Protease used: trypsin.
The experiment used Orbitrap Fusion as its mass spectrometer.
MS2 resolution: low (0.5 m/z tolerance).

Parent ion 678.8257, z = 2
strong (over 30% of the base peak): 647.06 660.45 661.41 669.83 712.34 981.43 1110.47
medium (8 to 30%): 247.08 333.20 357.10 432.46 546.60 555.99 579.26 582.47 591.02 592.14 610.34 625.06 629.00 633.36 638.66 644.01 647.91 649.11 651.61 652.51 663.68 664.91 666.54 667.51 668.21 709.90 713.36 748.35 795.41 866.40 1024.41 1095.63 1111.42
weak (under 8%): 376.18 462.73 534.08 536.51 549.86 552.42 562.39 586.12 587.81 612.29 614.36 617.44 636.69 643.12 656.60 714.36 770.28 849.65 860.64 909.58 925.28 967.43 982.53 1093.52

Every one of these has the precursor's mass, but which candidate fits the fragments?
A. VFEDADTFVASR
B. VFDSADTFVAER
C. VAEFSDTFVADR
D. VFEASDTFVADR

A - VFEDADTFVASR. Number of matched b and y ions: 15 for A, 5 for B, 3 for C and 8 for D.

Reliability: very high
Peak annotations:
| m/z | ion |
|---|---|
| 333.20 | y3 +ASR |
| 579.26 | y5 +FV |
| 795.41 | y7 +DT |
| 866.40 | y8 +A |
| 981.43 | y9 +D |
| 1110.47 | y10 +E |
| 555.99 | y10++ |
| 247.08 | b2 +VF |
| 376.18 | b3 +E |
| 925.28 | b8 |
| 1024.41 | b9 +V |
| 1093.52 | y10-NH3 |
| 669.83 | precursor-H2O++ |
| 982.53 | y9 M+1 |
| 1111.42 | y10 M+1 |